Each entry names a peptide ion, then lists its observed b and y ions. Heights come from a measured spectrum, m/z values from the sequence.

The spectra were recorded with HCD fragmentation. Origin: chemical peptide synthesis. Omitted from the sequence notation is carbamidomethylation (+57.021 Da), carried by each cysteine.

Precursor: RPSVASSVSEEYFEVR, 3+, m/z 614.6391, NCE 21
175.119 (28) [y1];
274.187 (21) [y2];
357.184 (13) [y5(2+)];
392.719 (12) [b8(2+)];
403.230 (44) [y3];
436.235 (30) [b9(2+)];
486.227 (8) [y7(2+)];
500.757 (14) [b10(2+)];
529.743 (27) [y8(2+)];
550.298 (81) [y4];
565.278 (67) [b11(2+)];
598.331 (15) [b6];
646.810 (16) [b12(2+)];
685.363 (49) [b7];
713.362 (100) [y5];
784.431 (79) [b8];
784.865 (9) [b14(2+)];
842.404 (64) [y6];
843.404 (27) [y15(2+)];
871.463 (22) [b9];
971.447 (39) [y7];
1000.506 (20) [b10];
1058.479 (64) [y8];
1129.548 (24) [b11]

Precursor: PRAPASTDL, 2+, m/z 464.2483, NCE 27
132.102 (37) [y1];
247.129 (53) [y2];
254.161 (11) [b2];
290.664 (13) [b6(2+)];
325.198 (5) [b3];
341.188 (5) [b7(2+)];
348.177 (6) [y3];
398.701 (87) [b8(2+)];
422.251 (2) [b4];
435.209 (2) [y4];
493.288 (44) [b5];
580.320 (34) [b6];
603.298 (3) [y6];
674.336 (3) [y7];
681.368 (52) [b7];
796.395 (100) [b8];
830.437 (1) [y8]

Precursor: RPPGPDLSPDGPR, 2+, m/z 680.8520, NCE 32
175.119 (5) [y1];
254.161 (8) [b2];
329.193 (100) [y3];
554.275 (3) [y11(2+)];
602.801 (17) [y12(2+)];
620.315 (22) [b6];
741.389 (20) [y7];
820.431 (7) [b8];
1032.511 (75) [b10];
1089.532 (5) [b11];
1107.543 (8) [y11];
1204.596 (10) [y12]

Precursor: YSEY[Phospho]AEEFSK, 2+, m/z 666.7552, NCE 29
147.113 (15) [y1];
234.145 (32) [y2];
251.103 (38) [b2];
380.145 (7) [b3];
381.213 (36) [y3];
510.256 (30) [y4];
541.708 (22) [y8(2+)];
585.224 (61) [y9(2+)];
623.175 (11) [b4];
639.298 (26) [y5];
694.212 (5) [b5];
710.336 (52) [y6];
823.255 (3) [b6];
952.297 (5) [b7];
953.365 (85) [y7];
1082.408 (69) [y8];
1099.366 (1) [b8];
1169.440 (100) [y9];
1186.398 (1) [b9]

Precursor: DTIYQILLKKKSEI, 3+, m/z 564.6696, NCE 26
132.102 (4) [y1];
217.082 (19) [b2];
330.166 (4) [b3];
423.276 (2) [y7(2+)];
479.818 (2) [y8(2+)];
536.360 (3) [y9(2+)];
600.390 (14) [y10(2+)];
604.366 (1) [y5];
672.916 (4) [b11(2+)];
681.921 (100) [y11(2+)];
732.461 (1) [y6];
738.463 (71) [y12(2+)];
780.953 (7) [b13(2+)];
788.987 (1) [y13(2+)];
958.630 (1) [y8]

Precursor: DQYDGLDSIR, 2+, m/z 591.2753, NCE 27
175.119 (11) [y1];
244.093 (92) [b2];
288.203 (2) [y2];
375.235 (11) [y3];
407.156 (7) [b3];
469.733 (3) [y8(2+)];
490.262 (21) [y4];
522.183 (3) [b4];
579.205 (1) [b5];
603.346 (7) [y5];
660.367 (44) [y6];
692.289 (1) [b6];
775.394 (61) [y7];
938.458 (100) [y8]

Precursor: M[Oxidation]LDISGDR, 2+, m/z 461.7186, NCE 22
175.119 (5) [y1];
261.127 (43) [b2];
290.146 (1) [y2];
347.167 (16) [y3];
376.154 (26) [b3];
434.199 (55) [y4];
489.238 (9) [b4];
547.283 (33) [y5];
576.270 (2) [b5];
662.310 (100) [y6];
775.394 (12) [y7]

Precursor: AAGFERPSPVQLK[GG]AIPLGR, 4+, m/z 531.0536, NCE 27
143.081 (29) [b2];
175.119 (2) [y1];
200.103 (4) [b3];
221.642 (14) [y4(2+)];
232.140 (2) [y2];
345.224 (4) [y3];
347.171 (1) [b4];
408.704 (1) [b8(2+)];
434.772 (8) [y7(2+)];
442.277 (100) [y4];
457.230 (3) [b9(2+)];
491.314 (12) [y8(2+)];
499.272 (1) [b13(3+)];
506.764 (3) [b10(2+)];
522.951 (1) [b14(3+)];
555.361 (24) [y5];
570.793 (5) [b11(2+)];
592.348 (5) [y15(3+)];
626.398 (49) [y6];
632.315 (2) [b6];
641.371 (7) [y16(3+)];
653.404 (2) [y11(2+)];
660.378 (55) [y17(3+)];
684.057 (18) [y18(3+)];
748.404 (5) [b13(2+)];
783.923 (3) [b14(2+)];
816.400 (3) [b8];
823.497 (1) [y14(2+)];
840.465 (1) [b15(2+)];
868.536 (16) [y7];
981.620 (9) [y8];
1012.521 (4) [b10];
1109.679 (3) [y9];
1140.580 (2) [b11];
1253.664 (3) [b12]

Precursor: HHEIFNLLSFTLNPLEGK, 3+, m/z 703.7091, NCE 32
147.113 (7) [y1];
204.134 (15) [y2];
275.125 (25) [b2];
329.182 (6) [y6(2+)];
332.664 (5) [b5(2+)];
333.177 (13) [y3];
389.685 (80) [b6(2+)];
404.168 (14) [b3];
446.227 (54) [b7(2+)];
502.769 (6) [b8(2+)];
517.252 (16) [b4];
543.314 (82) [y5];
546.285 (14) [b9(2+)];
657.357 (44) [y6];
664.320 (24) [b5];
770.441 (31) [y7];
778.363 (100) [b6];
871.488 (41) [y8];
891.447 (72) [b7];
1004.531 (19) [b8];
1018.557 (24) [y9];
1091.563 (8) [b9];
1105.589 (67) [y10];
1218.673 (6) [y11]

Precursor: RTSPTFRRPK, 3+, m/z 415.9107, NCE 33
147.113 (4) [y1];
244.166 (15) [y2];
258.156 (7) [b2];
345.188 (100) [b3];
352.222 (4) [y5(2+)];
400.267 (11) [y3];
423.733 (11) [b7(2+)];
451.272 (7) [y7(2+)];
494.788 (19) [y8(2+)];
501.783 (11) [b8(2+)];
543.289 (22) [b5];
545.312 (44) [y9(2+)];
550.310 (11) [b9(2+)]